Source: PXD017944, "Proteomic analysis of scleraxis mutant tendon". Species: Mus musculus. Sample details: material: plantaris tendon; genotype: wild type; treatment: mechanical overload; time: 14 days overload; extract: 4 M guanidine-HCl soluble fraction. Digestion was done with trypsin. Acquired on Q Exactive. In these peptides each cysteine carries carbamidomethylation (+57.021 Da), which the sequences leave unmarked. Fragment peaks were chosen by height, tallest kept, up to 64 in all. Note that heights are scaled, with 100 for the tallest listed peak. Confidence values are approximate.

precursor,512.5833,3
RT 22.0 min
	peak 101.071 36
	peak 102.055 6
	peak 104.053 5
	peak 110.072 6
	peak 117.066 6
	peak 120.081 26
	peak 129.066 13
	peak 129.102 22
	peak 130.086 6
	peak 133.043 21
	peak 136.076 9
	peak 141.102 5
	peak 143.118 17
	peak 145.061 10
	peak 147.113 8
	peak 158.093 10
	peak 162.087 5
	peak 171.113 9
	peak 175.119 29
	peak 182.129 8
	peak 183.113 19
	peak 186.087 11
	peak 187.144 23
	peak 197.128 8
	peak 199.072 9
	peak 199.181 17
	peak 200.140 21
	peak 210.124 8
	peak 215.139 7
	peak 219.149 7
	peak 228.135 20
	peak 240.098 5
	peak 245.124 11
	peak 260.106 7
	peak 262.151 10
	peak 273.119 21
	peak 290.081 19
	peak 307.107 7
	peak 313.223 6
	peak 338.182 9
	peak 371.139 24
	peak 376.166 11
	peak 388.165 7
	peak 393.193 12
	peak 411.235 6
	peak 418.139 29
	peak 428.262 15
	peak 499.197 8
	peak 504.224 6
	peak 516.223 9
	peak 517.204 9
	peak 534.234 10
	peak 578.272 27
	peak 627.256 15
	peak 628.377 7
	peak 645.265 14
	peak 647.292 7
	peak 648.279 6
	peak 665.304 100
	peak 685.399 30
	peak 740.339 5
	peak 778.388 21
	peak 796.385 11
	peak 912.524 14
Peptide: QVCEQLISGQMSR [0.99]
Modified residues: only the fixed ones
Error: +3.2 ppm
Explained intensity: 61%
Bond coverage: 10 of 12
Protein: Collagen alpha-1(XII) chain (Col12a1, Q60847)
Residues: 2912-2924
Organism: Mus musculus
Observed mass: 1534.728 Da
Labelled peaks:
101.07: a1
102.06: imm E
104.05: imm M
117.07: int. SG-CO
133.04: imm C(cam)
145.06: int. SG
158.09: y1-NH3
175.12: y1
186.09: int. GQ
200.14: a2
210.12: b2-H2O
228.14: b2
245.12: y2-NH3
260.11: int. VC
262.15: y2
273.12: int. SGQ
290.08: int. CE
371.14: b3-NH3
376.17: y3-NH3
388.17: b3
393.19: y3
418.14: int. CEQ
499.20: b4-H2O
504.22: y4-NH3
517.20: b4
578.27: y5
627.26: b5-H2O
645.27: b5
647.29: y6-H2O
648.28: y6-NH3
665.30: y6
740.34: b6-H2O
778.39: y7